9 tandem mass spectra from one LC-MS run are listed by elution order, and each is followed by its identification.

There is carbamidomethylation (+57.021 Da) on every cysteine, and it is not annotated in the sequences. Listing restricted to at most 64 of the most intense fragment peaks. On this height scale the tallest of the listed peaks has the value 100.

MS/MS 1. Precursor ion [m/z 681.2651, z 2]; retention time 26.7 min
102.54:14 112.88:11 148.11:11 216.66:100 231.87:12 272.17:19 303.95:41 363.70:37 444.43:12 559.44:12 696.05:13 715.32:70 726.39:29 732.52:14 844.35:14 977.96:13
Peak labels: 272.17: y2 +PR; 715.32: y6; 844.35: y7 +E
Shortlist:
1. DNCQEPCGEPR - 0.90
Mods: only the fixed ones; Taxon: Mus musculus

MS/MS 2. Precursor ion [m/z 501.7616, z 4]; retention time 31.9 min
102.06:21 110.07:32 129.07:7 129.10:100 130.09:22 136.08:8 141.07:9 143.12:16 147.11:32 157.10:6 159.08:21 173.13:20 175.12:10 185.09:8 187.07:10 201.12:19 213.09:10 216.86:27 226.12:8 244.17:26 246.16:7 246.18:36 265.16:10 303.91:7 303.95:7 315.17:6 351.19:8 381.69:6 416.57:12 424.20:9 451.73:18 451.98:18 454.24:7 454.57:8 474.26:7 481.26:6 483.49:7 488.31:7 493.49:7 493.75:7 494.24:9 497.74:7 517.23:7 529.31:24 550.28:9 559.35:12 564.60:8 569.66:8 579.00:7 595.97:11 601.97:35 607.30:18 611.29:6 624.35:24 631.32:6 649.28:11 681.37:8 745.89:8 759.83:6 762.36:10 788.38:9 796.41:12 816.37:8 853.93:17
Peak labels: 147.11: y1 +K; 474.26: y4 +PTE; 351.19: y6++ +VQ; 681.37: y12++; 745.89: y13++ +E; 796.41: y14++ +T; 853.93: y15++ +D; 601.97: y16+++ +P; 451.73: y16++++; 201.12: b2 +IS; 129.10: y1-H2O; 130.09: y1-NH3; 173.13: a2; 102.06: imm(E); 451.98: y16++++ 13C
Shortlist:
1. ISPDTETSKTDKVQPTEK - 0.90
Mods: none; Taxon: Mus musculus

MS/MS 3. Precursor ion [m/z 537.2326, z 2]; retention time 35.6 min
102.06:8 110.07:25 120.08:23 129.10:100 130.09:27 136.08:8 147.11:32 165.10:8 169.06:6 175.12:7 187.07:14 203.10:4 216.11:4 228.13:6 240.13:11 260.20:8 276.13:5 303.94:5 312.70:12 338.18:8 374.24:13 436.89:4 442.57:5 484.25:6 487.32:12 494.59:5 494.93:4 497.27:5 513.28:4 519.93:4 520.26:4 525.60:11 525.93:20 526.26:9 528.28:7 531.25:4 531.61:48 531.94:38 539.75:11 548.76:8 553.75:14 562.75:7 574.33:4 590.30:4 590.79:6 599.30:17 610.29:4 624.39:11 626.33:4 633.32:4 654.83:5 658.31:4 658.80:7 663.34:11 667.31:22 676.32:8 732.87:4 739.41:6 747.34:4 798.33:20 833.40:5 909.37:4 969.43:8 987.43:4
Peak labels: 175.12: y1 +R; 338.18: y2 +Y; 798.33: y6; 276.13: b2 +FQ; 909.37: y7-NH3; 102.06: imm(E); 120.08: imm(F); 136.08: imm(Y)
Shortlist:
1. FQSEDEYR - 0.90
Mods: none; Taxon: Mus musculus
Probable second peptide in the scan: EGVKTENNDHINLK [z=3] - 147.11: y1; 187.07: b2; 260.20: y2; 374.24: y3; 487.32: y4; 739.41: y6; 987.43: b9

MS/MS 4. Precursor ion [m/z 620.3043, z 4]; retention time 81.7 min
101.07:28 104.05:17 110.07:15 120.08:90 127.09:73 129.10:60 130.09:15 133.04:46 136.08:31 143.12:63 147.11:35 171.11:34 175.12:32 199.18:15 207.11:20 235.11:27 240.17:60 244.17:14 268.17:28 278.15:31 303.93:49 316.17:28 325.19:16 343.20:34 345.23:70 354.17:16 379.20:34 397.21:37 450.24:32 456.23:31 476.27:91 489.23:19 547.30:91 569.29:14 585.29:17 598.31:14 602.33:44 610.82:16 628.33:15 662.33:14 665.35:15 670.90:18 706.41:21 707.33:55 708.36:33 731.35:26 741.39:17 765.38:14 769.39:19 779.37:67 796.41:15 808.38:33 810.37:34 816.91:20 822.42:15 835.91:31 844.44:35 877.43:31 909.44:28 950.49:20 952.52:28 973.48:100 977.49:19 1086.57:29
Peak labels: 175.12: y1 +R; 345.23: y3 +GI; 476.27: y4 +M; 547.30: y5 +A; 707.33: y6 +C; 354.17: y6++; 808.38: y7 +T; 235.11: b2 +FS; 877.43: b8; 779.37: b14++; 835.91: b15++ +I; 316.17: b3-H2O; 207.11: a2; 343.20: int GAIT; 104.05: imm(M); 110.07: imm(H); 120.08: imm(F); 133.04: imm(C(cam))
Shortlist:
1. FSVVSDKNHMHFGAITCAMGIR - 0.90
Mods: only the fixed ones

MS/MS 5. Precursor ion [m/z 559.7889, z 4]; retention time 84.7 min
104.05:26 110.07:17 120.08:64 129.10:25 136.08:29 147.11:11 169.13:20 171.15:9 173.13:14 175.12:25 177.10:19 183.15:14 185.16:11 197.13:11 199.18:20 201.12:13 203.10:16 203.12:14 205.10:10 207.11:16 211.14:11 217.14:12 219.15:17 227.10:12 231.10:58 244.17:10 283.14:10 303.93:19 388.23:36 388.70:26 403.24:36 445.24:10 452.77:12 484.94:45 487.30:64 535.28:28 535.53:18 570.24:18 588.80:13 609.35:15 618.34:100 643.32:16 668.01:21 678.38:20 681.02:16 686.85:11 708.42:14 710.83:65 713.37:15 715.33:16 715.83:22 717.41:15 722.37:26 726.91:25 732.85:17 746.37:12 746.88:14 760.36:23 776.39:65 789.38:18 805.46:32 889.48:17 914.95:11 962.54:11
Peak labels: 175.12: y1 +R; 388.23: y3 +NV; 487.30: y4 +V; 618.34: y5 +M; 717.41: y6 +V; 588.80: b9++; 710.83: b11++ +ED; 760.36: b12++ +V; 283.14: a2; 570.24: int PEVED; 104.05: imm(M); 110.07: imm(H); 120.08: imm(F); 136.08: imm(Y)
Shortlist:
1. FYQHKFPEVEDVVMVNVR - 0.90
Mods: none; Taxon: Mus musculus

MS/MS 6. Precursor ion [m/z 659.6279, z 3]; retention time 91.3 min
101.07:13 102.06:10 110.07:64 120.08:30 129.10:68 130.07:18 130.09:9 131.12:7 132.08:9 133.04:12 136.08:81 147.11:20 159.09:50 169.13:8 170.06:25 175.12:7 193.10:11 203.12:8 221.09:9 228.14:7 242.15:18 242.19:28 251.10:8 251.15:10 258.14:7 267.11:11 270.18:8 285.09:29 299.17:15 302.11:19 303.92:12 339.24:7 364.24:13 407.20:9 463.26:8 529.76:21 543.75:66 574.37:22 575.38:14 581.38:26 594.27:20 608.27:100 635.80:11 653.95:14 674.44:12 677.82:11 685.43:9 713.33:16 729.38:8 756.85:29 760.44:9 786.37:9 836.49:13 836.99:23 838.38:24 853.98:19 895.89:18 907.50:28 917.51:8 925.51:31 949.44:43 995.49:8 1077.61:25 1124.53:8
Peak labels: 147.11: y1 +K; 407.20: y3 +ME; 995.49: y8; 1124.53: y9 +E; 677.82: y11++ +TE; 713.33: y12++ +A; 756.85: y13++ +S; 838.38: y14++ +Y; 895.89: y15++ +D; 302.11: b2 +WD; 129.10: y1-H2O; 130.09: y1-NH3; 258.14: y2-H2O; 653.95: precursor-NH3+++; 102.06: imm(E); 136.08: imm(Y); 159.09: imm(W)
Shortlist:
1. WDYSATEETMKEVMEK - 0.99
Mods: none; Taxon: Mus musculus

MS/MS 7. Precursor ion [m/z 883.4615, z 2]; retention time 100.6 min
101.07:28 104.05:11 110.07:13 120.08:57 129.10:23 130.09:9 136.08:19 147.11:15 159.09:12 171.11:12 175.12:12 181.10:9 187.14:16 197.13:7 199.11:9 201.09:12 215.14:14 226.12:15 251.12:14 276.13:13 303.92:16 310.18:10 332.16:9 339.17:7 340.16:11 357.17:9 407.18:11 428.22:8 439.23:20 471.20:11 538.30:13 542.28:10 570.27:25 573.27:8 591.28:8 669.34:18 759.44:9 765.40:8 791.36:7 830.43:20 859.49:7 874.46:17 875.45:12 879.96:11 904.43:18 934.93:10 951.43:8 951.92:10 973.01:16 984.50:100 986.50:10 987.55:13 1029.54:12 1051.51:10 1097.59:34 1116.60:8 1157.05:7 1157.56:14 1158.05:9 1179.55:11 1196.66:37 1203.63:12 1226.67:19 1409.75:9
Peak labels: 175.12: y1 +R; 830.43: y7; 984.50: y9 +PG; 1097.59: y10 +L; 1196.66: y11 +V; 471.20: b4; 570.27: b5 +V; 669.34: b6 +V; 765.40: b7-NH3; 542.28: a5; 874.46: precursor-H2O++; 226.12: int GPA; 340.16: int PQN; 439.23: int PQNV; 538.30: int PQNVV; 101.07: imm(Q); 104.05: imm(M); 120.08: imm(F); 159.09: imm(W)
Shortlist:
1. MPQNVVLPGPAPWGFR - 0.90
Mods: none; Taxon: Mus musculus

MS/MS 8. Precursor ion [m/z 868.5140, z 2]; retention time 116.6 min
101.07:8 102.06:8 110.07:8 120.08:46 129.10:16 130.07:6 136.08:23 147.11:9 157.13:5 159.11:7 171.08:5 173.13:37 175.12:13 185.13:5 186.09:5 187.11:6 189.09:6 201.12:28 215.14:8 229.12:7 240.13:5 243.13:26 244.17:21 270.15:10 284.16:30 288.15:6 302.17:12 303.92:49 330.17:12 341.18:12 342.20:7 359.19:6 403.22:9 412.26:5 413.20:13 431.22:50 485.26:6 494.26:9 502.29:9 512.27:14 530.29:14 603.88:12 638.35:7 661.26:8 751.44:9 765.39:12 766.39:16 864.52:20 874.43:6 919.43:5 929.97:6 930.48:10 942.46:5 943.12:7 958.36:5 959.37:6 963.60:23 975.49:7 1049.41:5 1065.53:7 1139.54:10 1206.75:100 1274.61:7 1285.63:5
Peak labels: 147.11: y1 +K; 244.17: y2 +P; 1206.75: y11; 603.88: y11++; 189.09: b2 +TS; 302.17: b3 +L; 431.22: b4 +E; 530.29: b5 +V; 129.10: y1-H2O; 171.08: b2-H2O; 284.16: b3-H2O; 413.20: b4-H2O; 512.27: b5-H2O; 403.22: a4; 502.29: a5; 330.17: int SLE; 412.26: int INAL; 638.35: int PEINAL; 102.06: imm(E)
Shortlist:
1. TSLEVPEINALLLVPK - 0.90
Mods: none; Taxon: Mus musculus

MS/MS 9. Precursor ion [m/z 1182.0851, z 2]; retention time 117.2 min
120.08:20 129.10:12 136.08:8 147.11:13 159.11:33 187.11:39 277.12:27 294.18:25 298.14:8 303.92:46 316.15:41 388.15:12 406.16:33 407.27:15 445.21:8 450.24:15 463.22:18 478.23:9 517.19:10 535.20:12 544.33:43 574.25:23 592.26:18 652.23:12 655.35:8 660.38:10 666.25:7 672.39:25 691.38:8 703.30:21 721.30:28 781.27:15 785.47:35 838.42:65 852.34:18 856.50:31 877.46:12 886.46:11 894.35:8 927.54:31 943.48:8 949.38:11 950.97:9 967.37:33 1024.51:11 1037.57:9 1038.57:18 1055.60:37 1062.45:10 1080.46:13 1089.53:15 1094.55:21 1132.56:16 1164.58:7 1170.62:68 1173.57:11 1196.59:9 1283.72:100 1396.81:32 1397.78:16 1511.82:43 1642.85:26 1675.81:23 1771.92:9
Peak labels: 147.11: y1 +K; 294.18: y2 +F; 407.27: y3 +L; 544.33: y4 +H; 672.39: y5 +Q; 785.47: y6 +L; 856.50: y7 +A; 927.54: y8 +A; 1055.60: y9 +Q; 1170.62: y10 +D; 1283.72: y11 +L; 1396.81: y12 +I; 1511.82: y13 +D; 1642.85: y14 +M; 1771.92: y15 +E; 886.46: y15++; 950.97: y16++ +E; 1024.51: y17++ +F; 187.11: b2 +SV; 316.15: b3 +E; 463.22: b4 +F; 592.26: b5 +E; 721.30: b6 +E; 852.34: b7 +M; 967.37: b8 +D; 1080.46: b9 +I; 129.10: y1-H2O; 655.35: y5-NH3; 1038.57: y9-NH3; 877.46: y15-H2O++; 298.14: b3-H2O; 445.21: b4-H2O; 574.25: b5-H2O; 703.30: b6-H2O; 949.38: b8-H2O; 1062.45: b9-H2O; 159.11: a2; 1173.57: precursor-NH3++; 277.12: int EF; 388.15: int EFE-H2O; 406.16: int EFE; 535.20: int EFEE; 120.08: imm(F)
Shortlist:
1. SVEFEEMDILDQAALQHLFK - 0.99
Mods: none; Taxon: Mus musculus

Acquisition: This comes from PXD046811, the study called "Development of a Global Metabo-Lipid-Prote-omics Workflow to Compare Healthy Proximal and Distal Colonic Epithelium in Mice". The specimen is from Mus musculus. Sample conditions: genotype: wild type; health: healthy. Protein digestion was performed with trypsin. The spectra come from Q Exactive HF-X, and fragmentation was by HCD.